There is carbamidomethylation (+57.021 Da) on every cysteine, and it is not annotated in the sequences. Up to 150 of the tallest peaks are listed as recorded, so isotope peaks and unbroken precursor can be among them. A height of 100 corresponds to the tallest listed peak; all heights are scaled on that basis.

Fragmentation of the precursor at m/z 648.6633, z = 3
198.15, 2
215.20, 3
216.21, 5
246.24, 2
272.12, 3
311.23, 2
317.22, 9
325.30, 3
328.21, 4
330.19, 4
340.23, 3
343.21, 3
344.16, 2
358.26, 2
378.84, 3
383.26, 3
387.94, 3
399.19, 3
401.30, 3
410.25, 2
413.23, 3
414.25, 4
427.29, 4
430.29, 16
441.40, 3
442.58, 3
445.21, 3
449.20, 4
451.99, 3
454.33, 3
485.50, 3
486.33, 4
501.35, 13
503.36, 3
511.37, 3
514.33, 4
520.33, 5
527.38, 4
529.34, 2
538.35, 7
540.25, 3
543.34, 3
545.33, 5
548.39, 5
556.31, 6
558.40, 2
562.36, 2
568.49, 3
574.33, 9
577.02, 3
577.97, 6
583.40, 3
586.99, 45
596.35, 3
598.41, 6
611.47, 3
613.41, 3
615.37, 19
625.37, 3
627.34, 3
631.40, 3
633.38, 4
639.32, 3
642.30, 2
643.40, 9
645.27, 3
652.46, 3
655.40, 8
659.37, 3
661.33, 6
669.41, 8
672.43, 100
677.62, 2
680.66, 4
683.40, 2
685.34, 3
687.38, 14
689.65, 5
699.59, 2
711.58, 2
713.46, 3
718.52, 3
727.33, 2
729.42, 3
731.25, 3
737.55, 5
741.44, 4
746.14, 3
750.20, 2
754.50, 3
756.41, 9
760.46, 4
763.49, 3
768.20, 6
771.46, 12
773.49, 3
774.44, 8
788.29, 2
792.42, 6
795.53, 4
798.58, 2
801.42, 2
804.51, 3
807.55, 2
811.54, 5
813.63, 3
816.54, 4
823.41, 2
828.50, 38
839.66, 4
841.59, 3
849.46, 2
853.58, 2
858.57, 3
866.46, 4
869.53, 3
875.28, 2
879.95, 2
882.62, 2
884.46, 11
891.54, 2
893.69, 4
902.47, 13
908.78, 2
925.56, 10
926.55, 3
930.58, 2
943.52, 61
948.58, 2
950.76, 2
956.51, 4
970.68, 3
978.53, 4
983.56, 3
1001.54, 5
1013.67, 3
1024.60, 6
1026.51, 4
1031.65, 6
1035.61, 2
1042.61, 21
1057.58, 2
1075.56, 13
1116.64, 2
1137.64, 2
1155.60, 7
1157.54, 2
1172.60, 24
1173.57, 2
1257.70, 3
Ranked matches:
1. AASQSELSQVDGVGNALAAR	very high, 99%
Mods: none; Monoisotopic mass: 1942.9708 Da; Share of listed intensity explained: 50%; Neutral mass: 1942.968 Da
Assignments: 672.43 -> y(7) | 943.52 -> y(10) | 586.99 -> b(12)^2 | 828.50 -> y(9) | 1042.61 -> y(11) | 615.37 -> y(6) | 430.29 -> y(4) | 687.38 -> b(7) | 902.47 -> b(9) | 501.35 -> y(5) | 771.46 -> y(8) | 884.46 -> b(9)-H2O | 925.56 -> y(10)-H2O | 574.33 -> b(6) | 756.41 -> b(8)-H2O | 317.22 -> y(3) | 655.40 -> y(7)-NH3 | 774.44 -> b(8) | 669.41 -> b(7)-H2O | 1001.54 -> b(10) | 445.21 -> b(5) | 1257.70 -> y(13) | 1116.64 -> b(11) | 358.26 -> b(4) | 246.24 -> y(2)

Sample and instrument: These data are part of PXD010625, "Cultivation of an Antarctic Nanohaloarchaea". The sample was digested using trypsin. Acquisition instrument: Orbitrap Fusion Lumos. Fragments were measured at unit resolution, so match them within 0.5 m/z.